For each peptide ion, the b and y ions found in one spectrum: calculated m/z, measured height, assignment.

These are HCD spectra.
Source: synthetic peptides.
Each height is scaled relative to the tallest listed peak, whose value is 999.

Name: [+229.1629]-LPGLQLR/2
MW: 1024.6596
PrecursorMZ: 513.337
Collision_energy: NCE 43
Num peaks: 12
175.119 669 y1+
288.203 90 y2+
342.214 30 y6++
343.254 799 b1+
416.262 50 y3+
440.307 20 b2+
497.328 519 b3+
529.346 40 y4+
586.367 90 y5+
610.413 360 b4+
683.420 999 y6+
738.471 180 b5+

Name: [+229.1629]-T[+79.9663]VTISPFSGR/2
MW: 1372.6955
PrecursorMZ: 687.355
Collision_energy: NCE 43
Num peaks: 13
175.119 999 y1+
232.140 250 y2+
282.150 30 y5++
319.172 240 y3+
411.184 230 b1+
466.241 90 y4+
510.253 50 b2+
563.294 709 y5+
611.300 40 b3+
650.326 619 y6+
763.410 340 y7+
864.457 509 y8+
963.526 430 y9+

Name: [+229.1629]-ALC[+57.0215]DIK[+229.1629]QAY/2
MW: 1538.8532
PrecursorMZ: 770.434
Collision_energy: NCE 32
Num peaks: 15
182.081 30 y1+
301.207 390 b1+
414.291 220 b2+
574.322 120 b3+
580.349 410 b6++
644.378 609 b7++
679.897 549 b8++
689.349 999 b4+
738.435 310 y4+
802.433 250 b5+
851.519 539 y5+
966.546 160 y6+
1126.576 290 y7+
1159.691 30 b6+
1239.661 270 y8+

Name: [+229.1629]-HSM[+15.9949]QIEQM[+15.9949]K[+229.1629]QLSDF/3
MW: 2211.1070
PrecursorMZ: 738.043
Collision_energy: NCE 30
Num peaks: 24
166.086 187 y1+
281.113 187 y2+
301.152 62 b3++
365.181 999 b4++
367.229 125 b1+
368.145 125 y3+
421.723 437 b5++
486.245 500 b6++
550.274 375 b7++
557.294 62 y7++
601.297 250 b3+
621.323 62 y8++
623.792 62 b8++
729.355 687 b4+
802.420 312 b9++
842.439 250 b5+
866.450 250 b10++
922.992 125 b11++
966.546 312 y6+
971.482 312 b6+
1099.540 62 b7+
1113.581 125 y7+
1241.640 125 y8+
1370.682 125 y9+

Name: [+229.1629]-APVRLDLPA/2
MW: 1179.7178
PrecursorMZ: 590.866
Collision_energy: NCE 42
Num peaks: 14
187.108 360 y2+
300.192 20 y3+
301.207 210 b1+
327.218 130 b4++
342.706 70 y6++
383.760 20 b5++
398.260 20 b2+
441.274 999 b6++
497.328 90 b3+
497.816 50 b7++
546.342 20 b8++
653.430 20 b4+
880.525 110 y8+
881.541 130 b6+

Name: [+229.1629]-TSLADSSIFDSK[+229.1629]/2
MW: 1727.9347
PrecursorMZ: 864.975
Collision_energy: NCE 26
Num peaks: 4
463.308 999 y2+
717.398 599 b5+
1012.551 400 y7+
1266.641 400 b10+

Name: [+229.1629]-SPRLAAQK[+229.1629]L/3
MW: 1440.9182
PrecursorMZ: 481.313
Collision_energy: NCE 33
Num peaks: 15
132.102 100 y1+
285.682 649 b3++
317.202 480 b1+
342.224 50 b4++
344.731 50 y4++
377.742 140 b5++
413.261 110 b6++
477.290 150 b7++
489.360 999 y2+
563.369 639 y8++
617.418 659 y3+
688.456 719 y4+
759.493 370 y5+
872.577 230 y6+
953.573 60 b7+

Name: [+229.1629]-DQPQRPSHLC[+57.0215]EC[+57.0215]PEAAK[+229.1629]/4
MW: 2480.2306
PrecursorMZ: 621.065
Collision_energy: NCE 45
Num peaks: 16
345.197 400 b1+
376.276 539 y1+
427.738 80 b5++
447.313 480 y2+
473.256 220 b2+
476.264 50 b6++
518.350 549 y3+
519.780 220 b7++
588.310 999 b8++
644.852 170 b9++
647.393 260 y4+
698.367 70 b4+
724.867 80 b10++
744.445 300 y5+
789.388 90 b11++
1038.553 50 b7+